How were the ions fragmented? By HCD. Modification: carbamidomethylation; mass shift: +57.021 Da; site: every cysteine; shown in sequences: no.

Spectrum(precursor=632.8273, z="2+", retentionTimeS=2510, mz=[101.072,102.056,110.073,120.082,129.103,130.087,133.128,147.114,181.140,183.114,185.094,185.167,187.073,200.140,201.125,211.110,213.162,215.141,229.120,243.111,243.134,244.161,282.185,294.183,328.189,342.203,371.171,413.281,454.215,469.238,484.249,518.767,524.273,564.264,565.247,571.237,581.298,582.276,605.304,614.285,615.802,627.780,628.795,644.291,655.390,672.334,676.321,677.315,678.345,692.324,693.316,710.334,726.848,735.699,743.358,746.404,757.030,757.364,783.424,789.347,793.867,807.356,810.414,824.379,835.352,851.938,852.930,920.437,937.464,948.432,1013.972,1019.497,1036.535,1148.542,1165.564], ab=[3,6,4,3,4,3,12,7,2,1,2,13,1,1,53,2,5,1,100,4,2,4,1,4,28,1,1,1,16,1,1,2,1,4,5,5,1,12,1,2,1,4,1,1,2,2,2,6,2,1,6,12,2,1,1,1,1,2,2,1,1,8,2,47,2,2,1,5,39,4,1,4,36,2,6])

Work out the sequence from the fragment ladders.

The precursor m/z of 632.8273 at charge 2+ translates to a neutral mass of 1263.640 Da.

y series (read from the C-terminus; start 19.018, water plus a proton):
y1 147.114: +128.096 = K
y2 294.183: +147.069 = F
y3 454.215: +160.032 = C(+57.02)
y4 582.276: +128.061 = Q
y5 710.334: +128.058 = Q
y6 824.379: +114.045 = N
y7 937.464: +113.085 = L/I
y8 1036.535: +99.071 = V
End of the y ladder to MH+: 228.11 = possibly D + L/I, or E + V, or M + P (order not shown)

b fragments, read from the N-terminus, starting with one proton (1.007):
b2 229.120: +228.113 = possibly D + L/I, or E + V, or M + P (order not shown)
b3 328.189: +99.069 = V

Putting the steps together: (228.113 Da)VLNQQCFK. This is not a full sequence. Read L as L or I.

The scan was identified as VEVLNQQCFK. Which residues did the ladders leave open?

228.113 Da is VE, whose residues add up to 228.111.
Its calculated mass is 1263.628 Da, and the precursor gives 1263.640.

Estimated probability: 99%
Assignments: b2+ at 229.120 | a2+ at 201.125 | y6+ at 824.379 | y7+ at 937.464 | y8+ at 1036.535 | b3+ at 328.189 | y3+ at 454.215 | int. VL-CO at 185.167 | y5+ at 710.334 | y4+ at 582.276 | y6-NH3+ at 807.356 | y1+ at 147.114 | immonium E at 102.056 | y7-NH3+ at 920.437 | y4-NH3+ at 565.247 | int. VL at 213.162 | y4-H2O+ at 564.264 | int. NQ at 243.111 | y2+ at 294.183 | y1-H2O+ at 129.103 | y8-NH3+ at 1019.497 | immonium F at 120.082 | y1-NH3+ at 130.087 | immonium Q at 101.072 | y9-NH3+ at 1148.542 | b2-H2O+ at 211.110 | y8++ at 518.767 | int. EVL at 342.203 | int. NQQ at 371.171 | y7++ at 469.238